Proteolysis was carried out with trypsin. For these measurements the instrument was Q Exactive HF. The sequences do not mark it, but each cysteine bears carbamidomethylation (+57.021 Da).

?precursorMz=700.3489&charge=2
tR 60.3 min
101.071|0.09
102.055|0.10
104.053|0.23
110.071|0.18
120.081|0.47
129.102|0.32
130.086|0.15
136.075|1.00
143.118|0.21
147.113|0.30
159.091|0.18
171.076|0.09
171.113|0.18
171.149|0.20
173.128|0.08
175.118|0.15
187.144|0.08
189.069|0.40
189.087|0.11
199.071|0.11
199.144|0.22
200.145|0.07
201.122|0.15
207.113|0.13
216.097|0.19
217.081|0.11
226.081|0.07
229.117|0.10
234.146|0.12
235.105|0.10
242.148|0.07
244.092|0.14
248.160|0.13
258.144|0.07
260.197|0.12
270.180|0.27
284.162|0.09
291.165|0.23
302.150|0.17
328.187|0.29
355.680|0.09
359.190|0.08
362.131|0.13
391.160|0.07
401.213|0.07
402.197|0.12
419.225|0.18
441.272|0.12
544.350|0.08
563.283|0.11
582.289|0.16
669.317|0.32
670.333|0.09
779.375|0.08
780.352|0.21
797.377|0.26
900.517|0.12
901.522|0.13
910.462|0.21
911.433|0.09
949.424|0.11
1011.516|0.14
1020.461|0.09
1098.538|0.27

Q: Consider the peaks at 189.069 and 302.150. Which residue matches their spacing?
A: Spacing 113.081 -> leucine or isoleucine (L/I), residue mass 113.084.

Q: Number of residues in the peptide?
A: Residue count: 13.

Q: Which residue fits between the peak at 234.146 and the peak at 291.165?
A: Peak-to-peak difference 57.019; matches glycine (G), residue mass 57.021.

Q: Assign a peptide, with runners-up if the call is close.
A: MGISTIQSYQGSK
Confidence: almost certain

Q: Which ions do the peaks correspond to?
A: 147.113 -> y1 +K | 234.146 -> y2 +S | 291.165 -> y3 +G | 419.225 -> y4 +Q | 582.289 -> y5 +Y | 669.317 -> y6 +S | 797.377 -> y7 +Q | 910.462 -> y8 +I | 1011.516 -> y9 +T | 1098.538 -> y10 +S | 189.069 -> b2 +MG | 302.150 -> b3 +I | 129.102 -> y1-H2O | 130.086 -> y1-NH3 | 401.213 -> y4-H2O | 402.197 -> y4-NH3 | 779.375 -> y7-H2O | 780.352 -> y7-NH3 | 143.118 -> int. GI-CO | 171.076 -> int. ST-H2O | 171.113 -> int. GI | 173.128 -> int. IS-CO | 189.087 -> int. ST | 201.122 -> int. IS | 216.097 -> int. QS | 242.148 -> int. IQ | 258.144 -> int. GIS | 359.190 -> int. GIST | 101.071 -> imm(Q) | 104.053 -> imm(M) | 136.075 -> imm(Y)

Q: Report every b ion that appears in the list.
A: b2 and b3.

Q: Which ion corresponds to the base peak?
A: The signal at m/z 136.075 corresponds to imm(Y), namely the immonium ion of tyrosine.

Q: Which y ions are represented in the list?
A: y1, y2, y3, y4, y5, y6, y7, y8, y9 and y10.

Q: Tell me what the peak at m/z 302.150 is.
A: m/z 302.150 corresponds to b3, i.e. the first 3 residues (MGI), charge 1+.